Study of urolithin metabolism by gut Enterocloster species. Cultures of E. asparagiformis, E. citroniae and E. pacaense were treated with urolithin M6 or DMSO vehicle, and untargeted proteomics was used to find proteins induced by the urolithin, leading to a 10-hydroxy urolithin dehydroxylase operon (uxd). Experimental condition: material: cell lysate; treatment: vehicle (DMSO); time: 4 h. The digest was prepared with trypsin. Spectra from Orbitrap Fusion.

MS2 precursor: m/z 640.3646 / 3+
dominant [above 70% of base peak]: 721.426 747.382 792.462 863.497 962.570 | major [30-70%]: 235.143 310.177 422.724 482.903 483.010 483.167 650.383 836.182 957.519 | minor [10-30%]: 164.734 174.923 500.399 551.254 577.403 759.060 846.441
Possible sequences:
* YVQGWLPIVAAAQLVYK 0.90
PTMs: none
Chemical formula: C94H143N21O22
Monoisotopic mass: 1918.0717 Da
Bond coverage: 7 of 16
Organism: Enterocloster citroniae
Observed mass: 1918.072 Da
Order not fixed by the main ion series: Y1-L6, P7-I8, Q13-V15, Y16-K17
Interpreted peaks: y2 = 310.177; y5 = 650.383; y6 = 721.426; y7 = 792.462; y8 = 863.497; y9 = 962.570; b6 = 747.382; b8 = 957.519; a2 = 235.143